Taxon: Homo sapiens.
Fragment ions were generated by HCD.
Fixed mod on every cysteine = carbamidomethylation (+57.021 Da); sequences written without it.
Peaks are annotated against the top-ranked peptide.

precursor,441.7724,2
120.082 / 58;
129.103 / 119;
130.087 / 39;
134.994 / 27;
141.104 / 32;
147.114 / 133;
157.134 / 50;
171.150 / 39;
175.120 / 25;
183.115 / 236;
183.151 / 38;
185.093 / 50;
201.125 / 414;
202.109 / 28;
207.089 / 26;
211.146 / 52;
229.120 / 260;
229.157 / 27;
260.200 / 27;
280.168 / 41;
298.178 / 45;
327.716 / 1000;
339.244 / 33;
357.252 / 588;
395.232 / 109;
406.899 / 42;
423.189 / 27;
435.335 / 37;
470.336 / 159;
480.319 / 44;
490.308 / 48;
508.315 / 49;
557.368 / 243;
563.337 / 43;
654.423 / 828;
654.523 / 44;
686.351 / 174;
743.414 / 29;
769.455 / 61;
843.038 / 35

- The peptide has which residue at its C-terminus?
  Residue: lysine (K).

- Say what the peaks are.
  129.10: y1-H2O; 130.09: y1-NH3; 147.11: y1; 183.15: int. LP-CO; 185.09: int. PS; 201.13: a2; 211.15: int. LP; 229.12: b2; 260.20: y2; 298.18: a3; 327.72: y6^2+; 339.24: y3-H2O; 357.25: y3; 395.23: int. PSLP; 470.34: y4; 508.32: int. PSLPL; 557.37: y5; 654.42: y6; 769.46: y7

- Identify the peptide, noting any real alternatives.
  1. LDPSLPLK, 0.99

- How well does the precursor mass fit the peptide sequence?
  The theoretical value, m/z 441.7684, yields a relative error of +9.1 ppm.

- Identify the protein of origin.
  Complement component C1q receptor (CD93, Q9NPY3), residues 105 to 112.

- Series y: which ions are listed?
  y1, y2, y3, y4, y5, y6 and y7.